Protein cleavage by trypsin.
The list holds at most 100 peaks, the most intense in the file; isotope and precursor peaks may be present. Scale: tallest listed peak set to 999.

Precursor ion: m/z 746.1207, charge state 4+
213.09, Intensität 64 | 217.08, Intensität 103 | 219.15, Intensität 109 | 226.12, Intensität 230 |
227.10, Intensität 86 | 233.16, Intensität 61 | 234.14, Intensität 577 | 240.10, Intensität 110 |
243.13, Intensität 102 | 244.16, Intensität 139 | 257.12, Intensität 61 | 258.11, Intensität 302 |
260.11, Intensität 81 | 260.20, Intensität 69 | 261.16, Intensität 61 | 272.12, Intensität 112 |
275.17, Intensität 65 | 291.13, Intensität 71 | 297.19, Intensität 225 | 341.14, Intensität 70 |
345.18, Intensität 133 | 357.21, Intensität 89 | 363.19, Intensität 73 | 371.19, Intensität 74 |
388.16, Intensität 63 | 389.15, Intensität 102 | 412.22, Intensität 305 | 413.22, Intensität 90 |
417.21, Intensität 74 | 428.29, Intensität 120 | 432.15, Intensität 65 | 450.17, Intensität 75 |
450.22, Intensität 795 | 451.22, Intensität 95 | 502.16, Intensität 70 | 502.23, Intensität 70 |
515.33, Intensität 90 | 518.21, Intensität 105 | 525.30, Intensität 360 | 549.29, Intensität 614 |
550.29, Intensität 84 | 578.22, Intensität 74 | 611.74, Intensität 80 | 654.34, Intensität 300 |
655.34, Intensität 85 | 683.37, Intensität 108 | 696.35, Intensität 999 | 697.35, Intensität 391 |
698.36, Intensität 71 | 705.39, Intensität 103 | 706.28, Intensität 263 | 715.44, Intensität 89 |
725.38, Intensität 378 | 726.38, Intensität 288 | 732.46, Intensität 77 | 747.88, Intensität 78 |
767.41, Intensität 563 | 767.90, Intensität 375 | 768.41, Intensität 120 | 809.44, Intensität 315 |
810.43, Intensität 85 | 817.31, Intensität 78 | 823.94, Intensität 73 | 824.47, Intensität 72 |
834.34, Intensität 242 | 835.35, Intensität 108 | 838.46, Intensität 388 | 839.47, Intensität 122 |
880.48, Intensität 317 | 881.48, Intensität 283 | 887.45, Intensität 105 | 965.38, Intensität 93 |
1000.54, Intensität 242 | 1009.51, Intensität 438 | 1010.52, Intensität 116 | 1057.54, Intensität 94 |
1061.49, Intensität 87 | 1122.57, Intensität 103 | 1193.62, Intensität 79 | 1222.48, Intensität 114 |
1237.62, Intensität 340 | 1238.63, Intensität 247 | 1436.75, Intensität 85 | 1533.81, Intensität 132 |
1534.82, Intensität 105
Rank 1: STTC[Carbamidomethyl]QQQMQELLPAKDIEALFVSESK
ID confidence: 0.99
Theoretical neutral mass: 2980.4522 Da | Bonds covered: 19 of 25 | Precursor neutral mass: 2980.454 Da
Peak assignments:
217.08 → internal SE
233.16 → internal LF-CO
234.14 → y2
240.10 → internal QE-H2O
243.13 → internal EL
257.12 → internal QQ
258.11 → internal QE
260.11 → internal QM
261.16 → internal LF
272.12 → b3-H2O
297.19 → internal PAK
345.18 → y3-H2O
357.21 → internal KDI
363.19 → y3
371.19 → internal QEL
388.16 → internal QQM
389.15 → internal MQE
412.22 → internal PAKD
413.22 → internal PAKD isotope
432.15 → b4-H2O
450.17 → b4
450.22 → y4
451.22 → y4 isotope
502.23 → internal MQEL
525.30 → internal PAKDI
549.29 → y5
550.29 → y5 isotope
578.22 → b5
654.34 → internal PAKDIE
683.37 → y12^2
696.35 → y6
697.35 → y6 isotope
706.28 → b6
767.41 → y14^2
809.44 → y7
817.31 → b7-NH3
823.94 → y15^2
834.34 → b7
835.35 → b7 isotope
880.48 → y8
881.48 → y8 isotope
965.38 → b8
1000.54 → y18-NH3^2
1009.51 → y9
1010.52 → y9 isotope
1193.62 → y21-H2O^2
1222.48 → b10
1237.62 → y11
1238.63 → y11 isotope
1436.75 → y13
1533.81 → y14
1534.82 → y14 isotope